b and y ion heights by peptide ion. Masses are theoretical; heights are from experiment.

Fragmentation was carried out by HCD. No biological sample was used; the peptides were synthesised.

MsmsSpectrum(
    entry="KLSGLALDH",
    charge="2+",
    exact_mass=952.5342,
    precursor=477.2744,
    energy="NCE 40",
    peakList={156.077: (100, "y1"), 242.186: (7, "b2"), 271.104: (57, "y2"), 329.218: (1, "b3"), 384.188: (14, "y3"), 386.240: (1, "b4"), 455.225: (9, "y4"), 499.324: (1, "b5"), 568.309: (1, "y5"), 570.361: (2, "b6"), 625.330: (3, "y6"), 683.445: (1, "b7"), 712.362: (9, "y7"), 798.472: (1, "b8"), 825.446: (4, "y8")}
)

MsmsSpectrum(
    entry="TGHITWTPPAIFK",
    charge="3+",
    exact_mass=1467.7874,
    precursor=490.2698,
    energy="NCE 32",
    peakList={147.113: (19, "y1"), 159.076: (4, "b2"), 294.181: (12, "y2"), 296.135: (21, "b3"), 336.708: (68, "y6²⁺"), 348.677: (7, "b6²⁺"), 409.219: (19, "b4"), 478.302: (7, "y4"), 510.267: (16, "b5"), 575.355: (63, "y5"), 672.408: (100, "y6"), 696.346: (17, "b6"), 773.456: (7, "y7"), 797.394: (9, "b7")}
)

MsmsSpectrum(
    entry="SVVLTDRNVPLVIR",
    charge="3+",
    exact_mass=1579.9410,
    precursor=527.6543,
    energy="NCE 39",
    peakList={175.119: (35, "y1"), 187.108: (42, "b2"), 286.176: (10, "b3"), 288.203: (5, "y2"), 299.208: (6, "y5²⁺"), 387.271: (8, "y3"), 483.814: (27, "y8²⁺"), 500.355: (8, "y4"), 541.327: (6, "y9²⁺"), 591.851: (35, "y10²⁺"), 597.408: (48, "y5"), 648.393: (56, "y11²⁺"), 696.477: (4, "y6"), 697.928: (100, "y12²⁺"), 747.462: (2, "y13²⁺"), 771.436: (3, "b7"), 810.520: (7, "y7"), 885.479: (6, "b8"), 984.547: (1, "b9")}
)

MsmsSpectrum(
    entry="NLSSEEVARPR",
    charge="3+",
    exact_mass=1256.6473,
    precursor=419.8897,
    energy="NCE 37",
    peakList={136.589: (1, "y2²⁺"), 175.119: (19, "y1"), 214.640: (2, "y3²⁺"), 228.134: (8, "b2"), 250.159: (8, "y4²⁺"), 272.172: (31, "y2"), 299.693: (28, "y5²⁺"), 315.166: (1, "b3"), 364.214: (33, "y6²⁺"), 428.273: (3, "y3"), 428.735: (25, "y7²⁺"), 472.251: (51, "y8²⁺"), 499.310: (11, "y4"), 515.767: (100, "y9²⁺"), 572.309: (8, "y10²⁺"), 598.378: (7, "y5"), 727.421: (7, "y6"), 759.352: (4, "b7"), 943.496: (1, "y8"), 1030.528: (1, "y9")}
)

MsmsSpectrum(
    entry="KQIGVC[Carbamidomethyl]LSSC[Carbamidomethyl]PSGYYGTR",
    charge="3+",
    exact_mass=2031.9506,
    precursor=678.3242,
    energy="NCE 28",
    peakList={175.119: (3, "y1"), 257.161: (1, "b2"), 333.188: (5, "y3"), 343.686: (7, "b6²⁺"), 370.245: (6, "b3"), 400.228: (4, "b7²⁺"), 427.266: (1, "b4"), 443.744: (8, "b8²⁺"), 450.714: (51, "y8²⁺"), 487.260: (2, "b9²⁺"), 496.251: (9, "y4"), 526.335: (17, "b5"), 530.729: (12, "y9²⁺"), 567.276: (2, "b10²⁺"), 659.315: (6, "y5"), 659.318: (6, "b12²⁺"), 686.365: (13, "b6"), 716.336: (17, "y6"), 754.319: (2, "y13²⁺"), 799.449: (12, "b7"), 803.368: (20, "y7"), 886.482: (9, "b8"), 900.421: (100, "y8"), 973.514: (10, "b9"), 1060.452: (8, "y9"), 1133.544: (12, "b10"), 1147.484: (8, "y10"), 1234.516: (6, "y11")}
)